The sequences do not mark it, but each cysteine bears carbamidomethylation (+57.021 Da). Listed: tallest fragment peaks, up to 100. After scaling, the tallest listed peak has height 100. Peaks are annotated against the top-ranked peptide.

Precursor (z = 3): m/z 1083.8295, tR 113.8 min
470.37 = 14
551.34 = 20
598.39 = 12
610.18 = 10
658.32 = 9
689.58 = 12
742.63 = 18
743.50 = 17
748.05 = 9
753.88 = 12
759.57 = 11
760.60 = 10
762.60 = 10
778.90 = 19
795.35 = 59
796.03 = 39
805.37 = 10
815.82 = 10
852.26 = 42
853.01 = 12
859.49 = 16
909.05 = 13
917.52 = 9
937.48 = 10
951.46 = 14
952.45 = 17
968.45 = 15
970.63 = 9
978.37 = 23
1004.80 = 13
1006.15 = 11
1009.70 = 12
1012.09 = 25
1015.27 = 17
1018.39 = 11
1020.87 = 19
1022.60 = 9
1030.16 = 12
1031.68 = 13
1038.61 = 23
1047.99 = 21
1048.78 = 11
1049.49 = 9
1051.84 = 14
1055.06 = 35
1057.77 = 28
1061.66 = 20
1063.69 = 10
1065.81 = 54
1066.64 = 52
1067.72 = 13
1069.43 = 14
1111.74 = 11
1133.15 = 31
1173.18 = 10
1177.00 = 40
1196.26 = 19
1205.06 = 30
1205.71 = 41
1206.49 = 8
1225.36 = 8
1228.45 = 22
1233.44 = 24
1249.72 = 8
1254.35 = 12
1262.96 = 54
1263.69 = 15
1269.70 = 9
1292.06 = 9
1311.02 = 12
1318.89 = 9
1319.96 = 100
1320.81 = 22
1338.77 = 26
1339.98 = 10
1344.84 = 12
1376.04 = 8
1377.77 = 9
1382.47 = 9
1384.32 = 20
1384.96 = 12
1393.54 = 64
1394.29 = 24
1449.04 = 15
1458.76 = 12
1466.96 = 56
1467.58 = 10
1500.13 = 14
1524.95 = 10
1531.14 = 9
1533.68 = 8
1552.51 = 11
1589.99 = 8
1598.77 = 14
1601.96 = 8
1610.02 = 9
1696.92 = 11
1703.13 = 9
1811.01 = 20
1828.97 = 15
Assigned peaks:
470.37  y4
598.39  y6
859.49  y8
1249.72  y11
1377.77  y12
689.58  y12(2+)
795.35  y14(2+)
852.26  y15(2+)
1055.06  y19(2+)
1133.15  y21(2+)
1177.00  y22(2+)
1205.06  y23(2+)
1262.96  y24(2+)
1319.96  y25(2+)
1393.54  y26(2+)
1466.96  y27(2+)
978.37  y27(3+)
1531.14  y28(2+)
1228.45  b12
1051.84  b20(2+)
1552.51  b29(2+)
968.45  b9-17
1196.26  b22(2+) or y23-18(2+)
Candidate peptides:
  TSEFFNDGSVGSGFDLPDKTCETCGAPLIK (confident, 99%)
Modified residues: only the fixed ones
Calculated monoisotopic mass: 3248.4642 Da
Explained intensity: 37%
Observed mass: 3248.467 Da
Order taken from the database: T1-S2, V10-G11, G13-D15, P17-D18, C21-E22, T23-C24, G25-A26, P27-I29

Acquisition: Species of origin: Staphylococcus aureus subsp. aureus str. Newman. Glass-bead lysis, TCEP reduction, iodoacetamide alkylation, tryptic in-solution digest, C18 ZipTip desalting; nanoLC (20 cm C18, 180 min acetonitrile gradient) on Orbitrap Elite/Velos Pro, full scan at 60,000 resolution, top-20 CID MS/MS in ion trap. enzyme=trypsin. The fragmentation method was CID. Low-resolution MS/MS; allow 0.5 m/z on fragment masses.